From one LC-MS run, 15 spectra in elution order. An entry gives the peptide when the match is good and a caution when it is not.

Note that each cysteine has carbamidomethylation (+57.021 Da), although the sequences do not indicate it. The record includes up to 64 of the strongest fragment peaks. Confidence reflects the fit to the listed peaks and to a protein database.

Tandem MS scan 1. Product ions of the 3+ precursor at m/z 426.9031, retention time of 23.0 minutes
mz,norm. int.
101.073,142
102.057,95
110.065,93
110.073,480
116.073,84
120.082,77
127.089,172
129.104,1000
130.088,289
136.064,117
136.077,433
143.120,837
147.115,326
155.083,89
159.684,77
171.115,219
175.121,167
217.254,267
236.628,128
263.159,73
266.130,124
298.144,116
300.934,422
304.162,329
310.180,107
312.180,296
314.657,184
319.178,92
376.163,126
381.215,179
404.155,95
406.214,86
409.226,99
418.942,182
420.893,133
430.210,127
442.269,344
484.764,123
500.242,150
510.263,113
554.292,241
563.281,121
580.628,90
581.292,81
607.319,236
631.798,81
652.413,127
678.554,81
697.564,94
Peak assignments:
102.057 → immonium E
129.104 → y1-H2O
130.088 → y1-NH3
136.077 → immonium Y
143.120 → a2
147.115 → y1
171.115 → b2
263.159 → b5-NH3²⁺
298.144 → internal-PEA
304.162 → y5²⁺
310.180 → y2
381.215 → y3
420.893 → p-NH3³⁺
484.764 → b9²⁺
510.263 → y4
554.292 → y9²⁺
607.319 → y5
Rank 1: GLKKDEPEAYK isolated at M+1 [0.99]
Species: Brochothrix thermosphacta; Order not fixed by the main ion series: G1-L2, K3-E6

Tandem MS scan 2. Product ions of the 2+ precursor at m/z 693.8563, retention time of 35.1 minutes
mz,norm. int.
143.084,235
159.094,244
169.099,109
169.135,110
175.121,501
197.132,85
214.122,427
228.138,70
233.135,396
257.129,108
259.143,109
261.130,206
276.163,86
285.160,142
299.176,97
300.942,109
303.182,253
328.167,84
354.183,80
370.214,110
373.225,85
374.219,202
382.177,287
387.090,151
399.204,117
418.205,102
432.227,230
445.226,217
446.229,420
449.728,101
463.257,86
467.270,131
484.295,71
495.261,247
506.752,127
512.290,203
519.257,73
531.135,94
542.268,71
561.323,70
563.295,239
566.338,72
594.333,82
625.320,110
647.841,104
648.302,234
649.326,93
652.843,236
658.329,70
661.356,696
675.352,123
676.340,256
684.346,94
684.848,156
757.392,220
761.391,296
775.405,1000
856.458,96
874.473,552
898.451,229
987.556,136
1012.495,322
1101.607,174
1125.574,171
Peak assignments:
175.121 → y1
197.132 → b2-CH4SO
233.135 → a2
261.130 → b2
303.182 → y2
374.219 → b3
432.227 → y3
449.728 → y7²⁺
506.752 → y8²⁺
542.268 → b9²⁺
561.323 → b5-CH4SO
563.295 → y9²⁺
625.320 → b5
648.302 → y5
661.356 → p-CH4SO²⁺
684.346 → p-H2O²⁺
684.848 → p-NH3²⁺
761.391 → y6
898.451 → y7
1012.495 → y8
1125.574 → y9
Rank 1: M[Oxidation]ILNHLTDEQR isolated at M+1 [0.99]
Species: Brochothrix thermosphacta; Order not fixed by the main ion series: M1-I2, T7-D8

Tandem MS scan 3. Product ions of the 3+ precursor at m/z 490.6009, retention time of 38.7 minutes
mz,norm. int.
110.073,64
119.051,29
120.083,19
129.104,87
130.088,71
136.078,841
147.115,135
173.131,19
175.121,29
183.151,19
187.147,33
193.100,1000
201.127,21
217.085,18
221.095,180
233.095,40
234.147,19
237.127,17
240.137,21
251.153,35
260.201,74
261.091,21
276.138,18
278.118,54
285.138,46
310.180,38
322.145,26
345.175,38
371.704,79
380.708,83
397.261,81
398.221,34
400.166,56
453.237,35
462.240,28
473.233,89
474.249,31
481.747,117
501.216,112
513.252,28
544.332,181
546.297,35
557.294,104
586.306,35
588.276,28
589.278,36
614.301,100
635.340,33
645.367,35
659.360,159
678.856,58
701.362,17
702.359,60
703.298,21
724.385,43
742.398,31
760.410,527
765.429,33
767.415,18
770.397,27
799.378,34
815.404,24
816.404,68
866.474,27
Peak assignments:
173.131 → a2
175.121 → y1
201.127 → b2
240.137 → b3-H2O
345.175 → y5²⁺
557.294 → y9²⁺
635.340 → y11²⁺
678.856 → y12²⁺
Rank 1: ISGVPIVN[Deamidated]NREDR [0.35]

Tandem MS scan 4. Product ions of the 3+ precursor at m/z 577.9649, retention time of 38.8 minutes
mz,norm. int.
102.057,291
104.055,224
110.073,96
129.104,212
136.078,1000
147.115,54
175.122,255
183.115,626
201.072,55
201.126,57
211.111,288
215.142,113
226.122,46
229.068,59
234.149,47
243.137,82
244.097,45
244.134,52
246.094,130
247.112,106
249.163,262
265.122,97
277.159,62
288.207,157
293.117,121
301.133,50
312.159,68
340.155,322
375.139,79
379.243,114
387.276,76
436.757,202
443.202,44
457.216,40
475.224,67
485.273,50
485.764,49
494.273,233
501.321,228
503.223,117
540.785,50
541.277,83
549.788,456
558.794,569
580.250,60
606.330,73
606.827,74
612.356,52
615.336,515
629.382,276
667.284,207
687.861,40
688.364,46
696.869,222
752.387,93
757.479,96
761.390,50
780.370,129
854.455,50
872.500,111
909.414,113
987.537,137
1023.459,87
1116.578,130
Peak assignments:
102.057 → a1
136.078 → immonium Y
175.122 → y1
201.126 → a2
211.111 → b2-H2O
215.142 → internal-IE-CO
243.137 → internal-IE
244.134 → internal-DK
249.163 → internal-YI-CO
277.159 → internal-YI
288.207 → y2
312.159 → a3
340.155 → b3
379.243 → y6²⁺
387.276 → y3
436.757 → y7²⁺
475.224 → a4
494.273 → y8²⁺
501.321 → y4
503.223 → b4
549.788 → y9-H2O²⁺
558.794 → y9²⁺
606.330 → y10-H2O²⁺
606.827 → y10-NH3²⁺
612.356 → y5-NH3
615.336 → y10²⁺
629.382 → y5
687.861 → y11-H2O²⁺
688.364 → y11-H2O²⁺+i
696.869 → y11²⁺
752.387 → y12²⁺
757.479 → y6
872.500 → y7
987.537 → y8
1116.578 → y9
Rank 1: EVE[Dehydrated]YIEDDKQNVIR [0.55] / E[Dehydrated]VEYIEDDKQNVIR [0.35]
Species: Brochothrix thermosphacta

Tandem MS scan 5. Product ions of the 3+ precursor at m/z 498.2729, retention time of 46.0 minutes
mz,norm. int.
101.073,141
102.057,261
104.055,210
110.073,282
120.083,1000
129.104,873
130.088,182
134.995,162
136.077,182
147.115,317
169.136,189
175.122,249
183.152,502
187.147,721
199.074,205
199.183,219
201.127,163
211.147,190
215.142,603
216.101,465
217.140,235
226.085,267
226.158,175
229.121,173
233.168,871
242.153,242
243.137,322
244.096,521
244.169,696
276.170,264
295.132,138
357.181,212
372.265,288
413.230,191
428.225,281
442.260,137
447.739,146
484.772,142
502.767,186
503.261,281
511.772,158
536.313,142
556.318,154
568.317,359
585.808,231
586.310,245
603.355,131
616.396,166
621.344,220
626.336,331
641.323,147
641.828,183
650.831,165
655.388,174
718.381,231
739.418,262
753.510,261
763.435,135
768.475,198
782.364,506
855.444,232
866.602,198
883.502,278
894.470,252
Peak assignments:
101.073 → immonium Q
102.057 → immonium E
104.055 → immonium M
129.104 → y1-H2O
130.088 → y1-NH3
147.115 → y1
216.101 → a2
226.085 → b2-H2O
226.158 → y2-H2O
244.096 → b2
244.169 → y2
357.181 → b3
372.265 → y3
447.739 → y7²⁺
503.261 → y8-NH3²⁺
511.772 → y8²⁺
536.313 → y9-CH4SO²⁺
568.317 → y9²⁺
616.396 → y5
763.435 → y6
894.470 → y7
Rank 1: NEILQMM[Oxidation]MIKPK isolated at M+1 [0.80] / NEILQM[Oxidation]MMIKPK isolated at M+1 [0.10]
Species: Brochothrix thermosphacta

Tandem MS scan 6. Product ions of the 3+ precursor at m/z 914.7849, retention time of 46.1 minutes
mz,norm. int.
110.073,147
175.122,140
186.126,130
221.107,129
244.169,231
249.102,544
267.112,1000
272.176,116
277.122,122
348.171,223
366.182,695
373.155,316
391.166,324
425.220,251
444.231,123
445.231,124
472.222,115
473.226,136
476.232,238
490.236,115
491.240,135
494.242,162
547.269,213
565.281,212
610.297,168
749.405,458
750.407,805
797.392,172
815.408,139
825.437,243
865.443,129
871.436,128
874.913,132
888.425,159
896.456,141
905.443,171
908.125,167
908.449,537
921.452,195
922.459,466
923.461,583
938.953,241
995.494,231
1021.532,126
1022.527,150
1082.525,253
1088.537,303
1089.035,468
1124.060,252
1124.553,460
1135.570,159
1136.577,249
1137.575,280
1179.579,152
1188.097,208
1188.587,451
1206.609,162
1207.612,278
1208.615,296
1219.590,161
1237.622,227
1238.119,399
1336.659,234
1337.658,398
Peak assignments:
110.073 → immonium H
175.122 → y1
249.102 → b2-H2O
267.112 → b2
272.176 → y2
348.171 → b3-H2O
366.182 → b3
476.232 → b4-H2O
494.242 → b4
547.269 → b5-H2O
565.281 → b5
610.297 → y11²⁺
797.392 → y7
888.425 → y16²⁺
896.456 → y8
908.125 → p-H2O³⁺
908.449 → p-NH3³⁺
938.953 → y17²⁺
995.494 → y18²⁺
1082.525 → y10
1088.537 → y19²⁺
1089.035 → y19²⁺+i
1124.060 → y20²⁺
1124.553 → y20²⁺+i
1179.579 → y21-NH3²⁺
1188.097 → y21²⁺
1219.590 → y11
1237.622 → y22²⁺
1238.119 → y22²⁺+i
Rank 1: EHVQAWLTEQGLEHGEVSSYSTPR isolated at M+2 [0.99]
Species: Brochothrix thermosphacta; Order not fixed by the main ion series: E1-H2, E9-E13, G15-E16, S18-T22

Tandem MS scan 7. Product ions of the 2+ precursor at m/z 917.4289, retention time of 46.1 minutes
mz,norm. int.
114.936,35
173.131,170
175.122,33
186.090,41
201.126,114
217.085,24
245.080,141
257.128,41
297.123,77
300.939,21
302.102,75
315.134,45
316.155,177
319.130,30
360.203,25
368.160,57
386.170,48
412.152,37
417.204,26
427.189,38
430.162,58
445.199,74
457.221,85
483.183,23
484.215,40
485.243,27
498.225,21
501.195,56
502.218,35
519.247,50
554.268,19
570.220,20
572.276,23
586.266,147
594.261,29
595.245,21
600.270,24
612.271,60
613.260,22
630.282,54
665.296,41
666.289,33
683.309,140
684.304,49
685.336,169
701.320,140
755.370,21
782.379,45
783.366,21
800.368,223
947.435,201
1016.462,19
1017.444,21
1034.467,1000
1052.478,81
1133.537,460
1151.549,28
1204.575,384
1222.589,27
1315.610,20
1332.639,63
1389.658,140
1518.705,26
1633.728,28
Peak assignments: no ion series assigned
Rank 1: not identified

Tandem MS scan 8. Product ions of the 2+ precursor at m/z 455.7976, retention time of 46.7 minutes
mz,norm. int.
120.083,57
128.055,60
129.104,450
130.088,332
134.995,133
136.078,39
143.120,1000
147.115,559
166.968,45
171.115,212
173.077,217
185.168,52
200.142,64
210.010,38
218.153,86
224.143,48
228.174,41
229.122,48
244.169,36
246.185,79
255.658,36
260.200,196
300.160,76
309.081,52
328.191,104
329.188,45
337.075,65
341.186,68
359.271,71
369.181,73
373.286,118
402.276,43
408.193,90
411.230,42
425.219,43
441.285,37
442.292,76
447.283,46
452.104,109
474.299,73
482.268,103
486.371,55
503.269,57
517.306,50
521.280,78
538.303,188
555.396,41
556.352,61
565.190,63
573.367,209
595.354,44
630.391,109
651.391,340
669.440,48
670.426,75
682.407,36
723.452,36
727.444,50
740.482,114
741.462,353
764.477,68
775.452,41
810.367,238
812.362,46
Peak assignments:
129.104 → y1-H2O
130.088 → y1-NH3
143.120 → a2
147.115 → y1
171.115 → b2
224.143 → b3-H2O
260.200 → y2
373.286 → y3
408.193 → b5-NH3
425.219 → b5
447.283 → p-NH3²⁺
486.371 → y4
521.280 → b6-NH3
538.303 → b6
555.396 → y5
651.391 → b7
669.440 → y6
723.452 → y7-NH3
740.482 → y7
764.477 → b8
Rank 1: GIANS[Dehydrated]ILIK [0.90]
Order not fixed by the main ion series: G1-I2

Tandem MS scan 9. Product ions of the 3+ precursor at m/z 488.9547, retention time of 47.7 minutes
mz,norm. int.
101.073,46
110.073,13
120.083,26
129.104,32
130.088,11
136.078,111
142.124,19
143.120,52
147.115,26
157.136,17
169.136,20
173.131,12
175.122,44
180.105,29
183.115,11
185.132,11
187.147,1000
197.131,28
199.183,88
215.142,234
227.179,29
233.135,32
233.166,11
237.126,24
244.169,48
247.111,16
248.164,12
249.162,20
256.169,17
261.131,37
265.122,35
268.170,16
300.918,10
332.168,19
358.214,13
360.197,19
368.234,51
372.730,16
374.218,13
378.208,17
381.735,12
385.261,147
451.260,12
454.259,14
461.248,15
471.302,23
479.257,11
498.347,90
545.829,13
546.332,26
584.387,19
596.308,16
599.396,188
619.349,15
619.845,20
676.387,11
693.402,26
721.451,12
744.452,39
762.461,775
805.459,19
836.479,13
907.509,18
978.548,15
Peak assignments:
110.073 → immonium H
129.104 → y1-H2O
130.088 → y1-NH3
147.115 → y1
199.183 → a2
227.179 → b2
244.169 → y2
358.214 → y3
374.218 → b3
451.260 → y12³⁺
454.259 → y8²⁺
471.302 → y4
546.332 → y10²⁺
584.387 → y5
619.845 → y11²⁺
676.387 → y12²⁺
721.451 → y6
836.479 → y7
907.509 → y8
978.548 → y9
Rank 1: ILM[Oxidation]LAAN[Deamidated]HILNPK [0.90]
Species: Brochothrix thermosphacta; Order not fixed by the main ion series: none

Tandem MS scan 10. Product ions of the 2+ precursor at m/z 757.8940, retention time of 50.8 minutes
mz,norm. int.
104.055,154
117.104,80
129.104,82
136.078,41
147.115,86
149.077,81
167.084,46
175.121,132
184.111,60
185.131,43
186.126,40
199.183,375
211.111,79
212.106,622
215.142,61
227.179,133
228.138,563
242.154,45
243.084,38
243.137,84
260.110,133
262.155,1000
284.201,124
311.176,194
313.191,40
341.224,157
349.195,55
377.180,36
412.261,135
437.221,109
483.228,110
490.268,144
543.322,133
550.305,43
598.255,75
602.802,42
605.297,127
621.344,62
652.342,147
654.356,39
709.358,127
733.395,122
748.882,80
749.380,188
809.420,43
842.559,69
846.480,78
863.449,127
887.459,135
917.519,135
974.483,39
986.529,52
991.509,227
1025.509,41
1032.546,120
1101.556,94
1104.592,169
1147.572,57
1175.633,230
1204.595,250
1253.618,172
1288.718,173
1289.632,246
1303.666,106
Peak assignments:
175.121 → y1
184.111 → a2
185.131 → internal-AL
212.106 → b2
262.155 → y2
311.176 → b3
377.180 → y3
483.228 → b5
490.268 → y4
598.255 → b6
602.802 → y11²⁺
605.297 → y5
652.342 → y12²⁺
709.358 → y13²⁺
733.395 → y6
748.882 → p-H2O²⁺
749.380 → p-NH3²⁺
846.480 → y7
917.519 → y8
1025.509 → b10
1032.546 → y9
1147.572 → y10
1204.595 → y11
1253.618 → b12
1303.666 → y12
Rank 1: PNVGDDALKDLDSR [0.90]
Species: Brochothrix thermosphacta; Order not fixed by the main ion series: none

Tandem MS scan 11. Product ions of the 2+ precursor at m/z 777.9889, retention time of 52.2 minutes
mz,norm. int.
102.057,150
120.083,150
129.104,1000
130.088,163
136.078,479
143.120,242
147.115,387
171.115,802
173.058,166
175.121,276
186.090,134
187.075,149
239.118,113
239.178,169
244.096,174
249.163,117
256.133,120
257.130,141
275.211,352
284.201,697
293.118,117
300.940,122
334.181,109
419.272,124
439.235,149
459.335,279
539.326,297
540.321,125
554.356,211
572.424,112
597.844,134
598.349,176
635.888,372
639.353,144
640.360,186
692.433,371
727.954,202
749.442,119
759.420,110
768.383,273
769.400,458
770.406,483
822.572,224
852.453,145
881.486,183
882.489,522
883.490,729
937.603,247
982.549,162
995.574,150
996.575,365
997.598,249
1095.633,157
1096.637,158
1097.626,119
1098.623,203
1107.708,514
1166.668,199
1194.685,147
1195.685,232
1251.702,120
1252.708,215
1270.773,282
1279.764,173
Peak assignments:
129.104 → y1-H2O
130.088 → y1-NH3
136.078 → immonium Y
143.120 → a2
147.115 → y1
171.115 → b2
275.211 → y2
284.201 → b3
334.181 → internal-LYG
459.335 → y4
554.356 → y10²⁺
572.424 → y5
635.888 → y11²⁺
692.433 → y12²⁺
727.954 → y13²⁺
822.572 → y7
937.603 → y8
982.549 → b9
1095.633 → b10
1096.637 → b10+i
1107.708 → y10
1166.668 → b11
1270.773 → y11
1279.764 → b12
Rank 1: VALYGIDHLIALKK isolated at M+1 [0.99]
Order not fixed by the main ion series: G5-I6, H8-L9

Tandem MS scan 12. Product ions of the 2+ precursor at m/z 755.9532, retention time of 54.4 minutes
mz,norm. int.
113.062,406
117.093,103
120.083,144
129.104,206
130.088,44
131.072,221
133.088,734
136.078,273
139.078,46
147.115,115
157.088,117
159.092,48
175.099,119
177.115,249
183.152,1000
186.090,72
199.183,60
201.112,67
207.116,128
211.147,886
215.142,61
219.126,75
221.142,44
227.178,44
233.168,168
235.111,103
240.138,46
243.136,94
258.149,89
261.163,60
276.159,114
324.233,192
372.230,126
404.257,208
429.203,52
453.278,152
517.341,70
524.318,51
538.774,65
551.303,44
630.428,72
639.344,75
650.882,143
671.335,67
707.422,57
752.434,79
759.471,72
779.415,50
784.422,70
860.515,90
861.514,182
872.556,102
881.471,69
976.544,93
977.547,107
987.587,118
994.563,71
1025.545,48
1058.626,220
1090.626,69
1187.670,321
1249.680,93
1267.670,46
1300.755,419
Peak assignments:
129.104 → y1-H2O
130.088 → y1-NH3
147.115 → y1
183.152 → a2
199.183 → internal-II-CO
211.147 → b2
215.142 → internal-IE-CO
227.178 → internal-II
243.136 → internal-IE
258.149 → y2-H2O
276.159 → y2
324.233 → b3
404.257 → y3
429.203 → internal-IEAD
453.278 → b4
517.341 → y4
524.318 → b5
630.428 → y5
639.344 → b6
650.882 → y11²⁺
707.422 → y12²⁺
752.434 → b7
759.471 → y6
872.556 → y7
881.471 → b8
976.544 → b9-H2O
977.547 → b9-H2O+i
987.587 → y8
994.563 → b9
1058.626 → y9
1187.670 → y10
1300.755 → y11
Rank 1: PIIEADLELIKEK [0.99]
Species: Brochothrix thermosphacta; Order not fixed by the main ion series: none

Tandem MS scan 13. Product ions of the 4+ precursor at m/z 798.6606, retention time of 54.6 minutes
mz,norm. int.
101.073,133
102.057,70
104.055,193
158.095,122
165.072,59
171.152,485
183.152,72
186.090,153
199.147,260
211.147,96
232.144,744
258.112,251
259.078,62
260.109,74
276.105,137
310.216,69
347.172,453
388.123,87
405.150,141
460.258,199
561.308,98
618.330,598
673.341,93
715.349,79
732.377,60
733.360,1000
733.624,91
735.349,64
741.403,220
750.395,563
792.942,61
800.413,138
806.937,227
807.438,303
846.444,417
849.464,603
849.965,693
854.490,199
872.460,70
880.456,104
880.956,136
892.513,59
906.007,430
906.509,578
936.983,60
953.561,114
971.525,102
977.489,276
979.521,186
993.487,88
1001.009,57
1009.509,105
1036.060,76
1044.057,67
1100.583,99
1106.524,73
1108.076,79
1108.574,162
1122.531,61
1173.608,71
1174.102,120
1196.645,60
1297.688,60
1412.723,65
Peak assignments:
101.073 → immonium Q
102.057 → immonium E
104.055 → immonium M
158.095 → y1-NH3
171.152 → a2
183.152 → internal-PI-CO
199.147 → b2
211.147 → internal-PI
232.144 → y2
258.112 → internal-QE
276.105 → internal-M[Oxidation]Q
310.216 → internal-VPI
347.172 → y3
405.150 → internal-M[Oxidation]QE
460.258 → y4
561.308 → y5
618.330 → y6
715.349 → y7-H2O
733.360 → y7
846.444 → y8
849.464 → b15²⁺
849.965 → b15²⁺+i
906.007 → b16²⁺
906.509 → b16²⁺+i
977.489 → y9
979.521 → b17²⁺
1106.524 → y10
1108.076 → b19²⁺
1108.574 → b19²⁺+i
1173.608 → b20²⁺
1174.102 → b20²⁺+i
Rank 1: VVPIVHNRPIEDVNDIM[Oxidation]QEMIDGTIN[Deamidated]GR [0.90]
Order not fixed by the main ion series: P3-D15, G27-R28

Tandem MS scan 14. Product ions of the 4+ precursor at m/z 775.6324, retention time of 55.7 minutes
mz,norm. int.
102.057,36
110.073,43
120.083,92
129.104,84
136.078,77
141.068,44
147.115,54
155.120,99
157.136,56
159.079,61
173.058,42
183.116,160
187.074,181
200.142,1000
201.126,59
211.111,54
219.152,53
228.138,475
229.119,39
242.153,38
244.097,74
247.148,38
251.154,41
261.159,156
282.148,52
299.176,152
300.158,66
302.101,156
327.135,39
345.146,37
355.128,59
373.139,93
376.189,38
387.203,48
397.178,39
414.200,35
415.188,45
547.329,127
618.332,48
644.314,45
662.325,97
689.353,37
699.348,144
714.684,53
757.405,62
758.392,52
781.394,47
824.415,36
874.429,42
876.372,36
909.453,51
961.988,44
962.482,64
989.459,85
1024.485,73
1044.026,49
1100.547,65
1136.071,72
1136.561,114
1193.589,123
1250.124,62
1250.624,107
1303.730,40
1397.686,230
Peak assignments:
102.057 → immonium E
110.073 → immonium H
120.083 → immonium F
129.104 → y1-H2O
136.078 → immonium Y
147.115 → y1
159.079 → internal-AD-CO
173.058 → internal-DG
187.074 → internal-AD
200.142 → a2
211.111 → b2-NH3
228.138 → b2
244.097 → internal-DQ
251.154 → internal-HI
261.159 → y2
282.148 → b3-NH3
299.176 → b3
300.158 → internal-LAD
302.101 → internal-DGE
373.139 → internal-ADGE
376.189 → y3
397.178 → b4-NH3
414.200 → b4
415.188 → internal-DGEL
618.332 → y5
699.348 → y11²⁺
781.394 → y6
824.415 → y13²⁺
909.453 → y7
961.988 → y15²⁺
962.482 → y15²⁺+i
1024.485 → y8
1100.547 → y17²⁺
1136.071 → y18²⁺
1193.589 → y19²⁺
1250.124 → y20²⁺
1250.624 → y20²⁺+i
1397.686 → y11
Rank 1: NLADGELDANYFQHIPYLDQYNKDNK isolated at M+1 [0.99]
Species: Brochothrix thermosphacta; Order not fixed by the main ion series: N1-L2, G5-E6, N10-Y11, F12-Q13, H14-I15, P16-L18, N22-K23

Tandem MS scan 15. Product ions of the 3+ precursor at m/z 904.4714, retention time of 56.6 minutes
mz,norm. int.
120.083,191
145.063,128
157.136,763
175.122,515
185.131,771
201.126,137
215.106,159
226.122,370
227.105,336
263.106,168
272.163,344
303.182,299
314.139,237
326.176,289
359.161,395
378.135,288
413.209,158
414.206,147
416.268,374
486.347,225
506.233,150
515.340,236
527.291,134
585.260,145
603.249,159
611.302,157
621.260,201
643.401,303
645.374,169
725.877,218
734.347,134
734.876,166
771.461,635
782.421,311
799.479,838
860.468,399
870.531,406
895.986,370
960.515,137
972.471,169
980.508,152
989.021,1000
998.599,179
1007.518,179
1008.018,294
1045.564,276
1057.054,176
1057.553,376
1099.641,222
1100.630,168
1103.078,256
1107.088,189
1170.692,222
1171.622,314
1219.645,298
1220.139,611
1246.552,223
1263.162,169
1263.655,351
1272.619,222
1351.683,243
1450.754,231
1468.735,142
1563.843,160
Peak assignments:
120.083 → immonium F
145.063 → b2
175.122 → y1
226.122 → b3-H2O
314.139 → internal-PTD
359.161 → b4
378.135 → internal-DFD
413.209 → internal-PTDV
486.347 → y4
506.233 → b5
603.249 → b6-H2O
621.260 → b6
725.877 → y13²⁺
734.347 → b7
782.421 → y14²⁺
799.479 → y7
860.468 → y16²⁺
895.986 → y17²⁺
960.515 → y18²⁺
980.508 → y19-NH3²⁺
989.021 → y19²⁺
1045.564 → y20²⁺
1103.078 → y21²⁺
1351.683 → y12
1450.754 → y13
1563.843 → y14
Rank 1: GSVDFDIGEAGVIVDENGHPTDVVLR isolated at M+1 [0.90]
Species: Brochothrix thermosphacta; Order not fixed by the main ion series: G1-S2, V3-D4, G11-V12, D15-H19, P20-D22, V23-L25

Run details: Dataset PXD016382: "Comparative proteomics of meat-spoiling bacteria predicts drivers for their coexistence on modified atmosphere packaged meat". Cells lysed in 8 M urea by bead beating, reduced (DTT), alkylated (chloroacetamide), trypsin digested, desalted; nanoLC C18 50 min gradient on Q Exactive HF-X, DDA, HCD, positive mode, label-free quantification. The sample: material: bacterial cells; medium: meat simulation medium; time: exponential growth phase. The protease used was trypsin. Run on Q Exactive HF-X, fragmented with HCD.